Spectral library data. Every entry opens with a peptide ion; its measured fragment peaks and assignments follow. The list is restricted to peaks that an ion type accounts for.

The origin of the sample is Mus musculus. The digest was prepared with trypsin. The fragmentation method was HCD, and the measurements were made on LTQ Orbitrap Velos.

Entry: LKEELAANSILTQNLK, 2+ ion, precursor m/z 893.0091
'129.102','999' <y1-H2O>
'1172.658','318' <y11>
'242.187','312' <b2>
'1101.618','311' <y10>
'603.346','293' <y5>
'1030.584','188' <y9>
'716.431','169' <y6>
'371.230','149' <b3>
'1285.741','145' <y12>
'1543.850','138' <y14>
'613.357','80' <b5>
'374.242','78' <y3>
'500.271','77' <b4>
'485.272','75' <y4-NH3>
'147.113','75' <y1>
'755.432','74' <b7>
'1414.775','72' <y13>
'260.197','71' <y2>
'916.543','69' <y8>
'684.395','61' <b6>
'502.304','60' <y4>
'243.134','58' <internal-EL>
'353.218','58' <b3-H2O>
'596.341','55' <b5-NH3>
'259.092','54' <internal-EE>
Est. probability: 99%

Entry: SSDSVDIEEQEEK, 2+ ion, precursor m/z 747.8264
'1019.455','999' <y8>
'272.088','659' <b3-H2O>
'791.344','643' <y6>
'359.121','597' <b4-H2O>
'147.077','515' <a2>
'662.303','506' <y5>
'290.098','467' <b3>
'175.072','449' <b2>
'203.066','448' <internal-SD>
'904.422','430' <y7>
'129.103','381' <y1-H2O>
'157.061','358' <b2-H2O>
'377.132','337' <b4>
'147.113','329' <y1>
'1205.547','260' <y10>
'201.124','243' <internal-DI-CO>
'533.258','154' <y4>
'387.191','153' <y3-H2O>
'516.226','142' <y4-NH3>
'130.087','139' <y1-NH3>
'258.145','135' <y2-H2O>
'229.119','123' <internal-DI>
'773.329','109' <y6-H2O>
Est. probability: 99%